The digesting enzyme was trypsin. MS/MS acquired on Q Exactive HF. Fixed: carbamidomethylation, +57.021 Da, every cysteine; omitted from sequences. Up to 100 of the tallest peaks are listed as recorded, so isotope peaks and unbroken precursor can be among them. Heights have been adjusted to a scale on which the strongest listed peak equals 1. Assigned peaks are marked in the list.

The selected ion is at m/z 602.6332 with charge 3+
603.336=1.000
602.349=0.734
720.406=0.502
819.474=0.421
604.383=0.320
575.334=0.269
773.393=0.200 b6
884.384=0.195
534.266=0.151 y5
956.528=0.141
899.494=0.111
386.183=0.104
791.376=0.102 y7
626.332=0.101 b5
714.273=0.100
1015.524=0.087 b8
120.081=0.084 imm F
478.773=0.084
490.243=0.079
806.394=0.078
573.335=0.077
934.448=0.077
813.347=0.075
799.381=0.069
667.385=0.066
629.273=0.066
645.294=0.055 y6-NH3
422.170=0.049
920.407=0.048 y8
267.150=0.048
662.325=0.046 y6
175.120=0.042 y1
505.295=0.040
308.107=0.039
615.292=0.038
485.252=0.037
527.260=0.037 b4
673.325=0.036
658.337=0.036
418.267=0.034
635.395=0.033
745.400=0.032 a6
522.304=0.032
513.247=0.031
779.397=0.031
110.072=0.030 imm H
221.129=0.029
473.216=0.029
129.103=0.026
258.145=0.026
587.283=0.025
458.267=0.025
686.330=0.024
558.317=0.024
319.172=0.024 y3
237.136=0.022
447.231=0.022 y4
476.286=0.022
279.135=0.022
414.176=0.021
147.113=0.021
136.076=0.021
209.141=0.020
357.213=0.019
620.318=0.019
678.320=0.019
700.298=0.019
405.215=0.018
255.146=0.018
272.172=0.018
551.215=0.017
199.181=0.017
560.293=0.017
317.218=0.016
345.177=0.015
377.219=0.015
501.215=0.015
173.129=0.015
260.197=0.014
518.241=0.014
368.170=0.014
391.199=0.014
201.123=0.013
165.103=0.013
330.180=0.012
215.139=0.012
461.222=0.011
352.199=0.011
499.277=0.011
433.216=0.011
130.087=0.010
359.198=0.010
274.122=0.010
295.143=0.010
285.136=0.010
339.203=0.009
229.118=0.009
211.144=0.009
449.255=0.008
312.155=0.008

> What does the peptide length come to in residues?
Its length is 15 residues.

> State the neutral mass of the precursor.
1804.878 Da [(m/z − 1.00728) × 3].

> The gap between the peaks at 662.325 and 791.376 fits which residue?
Spacing 129.051 -> glutamate (E), residue mass 129.043.

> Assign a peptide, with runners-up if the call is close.
LFEHVFIEEQSQSGR
Estimated probability: 0.99
Not ruled out: none found
Further peaks fit a co-eluting peptide: TFHVFTSIPR, 2+, precursor 602.83. Ions: y2 272.172, b3 386.183, b4 485.252, y5 573.335, y6 720.406, y7 819.474, y8 956.528